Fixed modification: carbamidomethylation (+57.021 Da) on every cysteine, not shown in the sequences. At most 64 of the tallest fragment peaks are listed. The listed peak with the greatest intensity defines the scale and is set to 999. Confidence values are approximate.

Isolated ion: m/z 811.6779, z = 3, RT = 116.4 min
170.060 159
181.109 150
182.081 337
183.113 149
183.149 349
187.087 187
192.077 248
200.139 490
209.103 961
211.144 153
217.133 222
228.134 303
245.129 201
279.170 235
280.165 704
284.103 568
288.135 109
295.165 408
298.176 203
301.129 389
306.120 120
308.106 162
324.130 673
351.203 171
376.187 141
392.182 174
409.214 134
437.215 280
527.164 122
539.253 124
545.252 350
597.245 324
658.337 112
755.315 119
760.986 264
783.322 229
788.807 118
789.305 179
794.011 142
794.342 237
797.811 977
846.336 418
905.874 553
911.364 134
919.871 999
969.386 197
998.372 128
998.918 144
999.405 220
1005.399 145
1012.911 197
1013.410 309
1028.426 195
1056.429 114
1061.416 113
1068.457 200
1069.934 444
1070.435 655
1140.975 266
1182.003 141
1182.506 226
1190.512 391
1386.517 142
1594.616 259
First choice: AHDLCWGEVNHCDPFWNLY
Assignment confidence: 0.99
Elemental formula: C110H145N29O31S2; Precursor mass error: +0.7 ppm; Explained intensity: 62%; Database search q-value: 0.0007; Species: Nematostella vectensis; Cleavage: one end was not made by the enzyme; Order taken from the database: A1-H2, G7-E8, H11-D13
Labelled peaks:
a2: 181.109
y1: 182.081
internal-NL-CO: 200.139
b2: 209.103
internal-PF-CO: 217.133
internal-NL: 228.134
internal-PF: 245.129
y2: 295.165
internal-WN: 301.129
b3-H2O: 306.120
b3: 324.130
y3-NH3: 392.182
b4: 437.215
internal-NHCD: 527.164
internal-PFWN: 545.252
b5: 597.245
internal-PFWNL: 658.337
b6: 783.322
b13-H2O++: 788.807
b13-NH3++: 789.305
b13++: 797.811
b14++: 846.336
b15-NH3++: 911.364
b15++: 919.871
b8: 969.386
y15++: 998.918
b16++: 1012.911
b16++ iso1: 1013.410
b17-NH3++: 1061.416
b9: 1068.457
b17++: 1069.934
b17++ iso1: 1070.435
b10: 1182.506
b13: 1594.616

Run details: The sample material stems from Nematostella vectensis. Protease used: trypsin. Instrument = Q Exactive; fragmentation = HCD.